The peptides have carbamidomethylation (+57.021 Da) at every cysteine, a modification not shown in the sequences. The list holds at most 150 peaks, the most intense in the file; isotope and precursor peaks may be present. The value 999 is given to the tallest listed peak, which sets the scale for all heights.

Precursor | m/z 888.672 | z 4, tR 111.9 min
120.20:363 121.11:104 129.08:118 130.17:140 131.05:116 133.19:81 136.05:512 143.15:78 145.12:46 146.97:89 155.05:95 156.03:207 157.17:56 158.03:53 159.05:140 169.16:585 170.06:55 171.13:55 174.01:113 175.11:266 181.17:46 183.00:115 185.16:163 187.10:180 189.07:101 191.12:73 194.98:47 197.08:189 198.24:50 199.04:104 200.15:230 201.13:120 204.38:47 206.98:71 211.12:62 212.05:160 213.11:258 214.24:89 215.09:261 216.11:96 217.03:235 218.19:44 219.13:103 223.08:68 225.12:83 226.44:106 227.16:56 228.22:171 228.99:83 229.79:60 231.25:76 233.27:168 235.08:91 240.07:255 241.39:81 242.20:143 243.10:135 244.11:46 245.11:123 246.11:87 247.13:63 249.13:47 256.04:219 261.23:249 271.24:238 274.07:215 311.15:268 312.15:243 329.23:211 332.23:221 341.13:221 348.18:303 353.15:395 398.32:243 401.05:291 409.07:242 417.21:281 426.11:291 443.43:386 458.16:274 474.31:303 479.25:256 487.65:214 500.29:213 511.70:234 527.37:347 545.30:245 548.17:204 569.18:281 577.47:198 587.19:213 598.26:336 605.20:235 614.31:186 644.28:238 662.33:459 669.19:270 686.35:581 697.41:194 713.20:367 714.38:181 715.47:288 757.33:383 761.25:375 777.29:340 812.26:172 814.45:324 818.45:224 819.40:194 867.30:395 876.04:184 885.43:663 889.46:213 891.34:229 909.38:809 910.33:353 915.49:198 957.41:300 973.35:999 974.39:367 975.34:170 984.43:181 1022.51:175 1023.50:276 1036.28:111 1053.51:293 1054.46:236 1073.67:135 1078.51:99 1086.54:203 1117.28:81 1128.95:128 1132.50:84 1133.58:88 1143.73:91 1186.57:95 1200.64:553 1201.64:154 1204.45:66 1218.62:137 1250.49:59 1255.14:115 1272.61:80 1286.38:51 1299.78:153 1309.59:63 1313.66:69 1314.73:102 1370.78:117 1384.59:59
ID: VGTAEEVAGAVSFLASEDASYIAGAVIPVDGGMGM(+15.99)GH
ID confidence: 50%
Other candidates: VGTAEEVAGAVSFLASEDASYIAGAVIPVDGGM(+15.99)GMGH (45%)
Protein match: 3-oxoacyl-[acyl-carrier-protein] reductase MabA (mabA, P71534)
Position in protein: 219-255
Neutral mass: 3550.659 Da
Peak annotations, taking the likeliest candidate:
156.03	y1
213.11	y2
417.21	y4
548.17	y5
605.20	y6
662.33	y7
777.29	y8
973.35	y10
1086.54	y11
1384.59	y15
329.23	b4
458.16	b5
686.35	b7
757.33	b8
814.45	b9
885.43	b10
443.43	b10 2+
984.43	b11
1218.62	b13
867.30	b18 2+
644.28	y7-H2O
311.15	b4-H2O
1053.51	b12-H2O
1200.64	b13-H2O
129.08	a2
587.19	b6 or y6-H2O
120.20	imm(F)
136.05	imm(Y)
974.39	y10 isotope
1054.46	b12-H2O isotope
1201.64	b13-H2O isotope

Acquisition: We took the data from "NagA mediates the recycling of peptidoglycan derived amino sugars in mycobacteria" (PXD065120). The sample analysed here came from Mycolicibacterium smegmatis. Experimental condition: material: whole cells; medium: Middlebrook 7H9; time: mid-exponential phase (OD600 0.8); genotype: wild type. The enzyme used for digestion was trypsin. Instrument = Orbitrap Fusion. Fragment m/z values are accurate only to about 0.5.